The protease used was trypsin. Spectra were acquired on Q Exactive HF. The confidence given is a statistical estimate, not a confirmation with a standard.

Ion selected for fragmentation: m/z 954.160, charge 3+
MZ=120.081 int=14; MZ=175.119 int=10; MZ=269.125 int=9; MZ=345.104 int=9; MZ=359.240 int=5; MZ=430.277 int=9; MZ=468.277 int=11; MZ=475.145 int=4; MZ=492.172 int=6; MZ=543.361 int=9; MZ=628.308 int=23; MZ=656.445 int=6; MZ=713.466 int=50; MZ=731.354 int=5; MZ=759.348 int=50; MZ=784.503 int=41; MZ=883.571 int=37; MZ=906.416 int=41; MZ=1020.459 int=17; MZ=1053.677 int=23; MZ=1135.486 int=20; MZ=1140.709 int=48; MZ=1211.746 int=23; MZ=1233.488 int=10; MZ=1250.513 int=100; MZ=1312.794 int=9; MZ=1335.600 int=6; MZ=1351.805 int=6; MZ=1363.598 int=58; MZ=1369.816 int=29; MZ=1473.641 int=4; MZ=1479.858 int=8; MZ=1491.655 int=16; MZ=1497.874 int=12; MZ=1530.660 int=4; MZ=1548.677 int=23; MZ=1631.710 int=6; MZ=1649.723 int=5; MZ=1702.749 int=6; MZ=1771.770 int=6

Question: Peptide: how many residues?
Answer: 24 amino acid residues.

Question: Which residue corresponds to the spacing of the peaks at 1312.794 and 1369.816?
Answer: They sit 57.022 apart, and that matches glycine (G) (residue mass 57.021).

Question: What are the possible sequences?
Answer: [TMTpro]-YC[Carbamidomethyl]MFNDDIQGTASVAVAGILAALR (firm)

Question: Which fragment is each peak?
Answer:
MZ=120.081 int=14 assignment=F immonium; MZ=175.119 int=10 assignment=y1; MZ=269.125 int=9 assignment=?; MZ=345.104 int=9 assignment=int NDD; MZ=359.240 int=5 assignment=y3; MZ=430.277 int=9 assignment=y4; MZ=468.277 int=11 assignment=b1; MZ=475.145 int=4 assignment=?; MZ=492.172 int=6 assignment=int FNDD; MZ=543.361 int=9 assignment=y5; MZ=628.308 int=23 assignment=b2; MZ=656.445 int=6 assignment=y6; MZ=713.466 int=50 assignment=y7; MZ=731.354 int=5 assignment=a3; MZ=759.348 int=50 assignment=b3; MZ=784.503 int=41 assignment=y8; MZ=883.571 int=37 assignment=y9; MZ=906.416 int=41 assignment=b4; MZ=1020.459 int=17 assignment=b5; MZ=1053.677 int=23 assignment=y11; MZ=1135.486 int=20 assignment=b6; MZ=1140.709 int=48 assignment=y12; MZ=1211.746 int=23 assignment=y13; MZ=1233.488 int=10 assignment=b7-NH3; MZ=1250.513 int=100 assignment=b7; MZ=1312.794 int=9 assignment=y14; MZ=1335.600 int=6 assignment=a8; MZ=1351.805 int=6 assignment=y15-H2O; MZ=1363.598 int=58 assignment=b8; MZ=1369.816 int=29 assignment=y15; MZ=1473.641 int=4 assignment=b9-H2O; MZ=1479.858 int=8 assignment=y16-H2O; MZ=1491.655 int=16 assignment=b9; MZ=1497.874 int=12 assignment=y16; MZ=1530.660 int=4 assignment=b10-H2O; MZ=1548.677 int=23 assignment=b10; MZ=1631.710 int=6 assignment=b11-H2O; MZ=1649.723 int=5 assignment=b11; MZ=1702.749 int=6 assignment=b12-H2O; MZ=1771.770 int=6 assignment=?

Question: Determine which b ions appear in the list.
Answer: b1, b2, b3, b4, b5, b6, b7, b8, b9, b10 and b11.

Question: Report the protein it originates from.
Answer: Malic enzyme (Me3, A0A0G2K4C6), residues 352 to 375.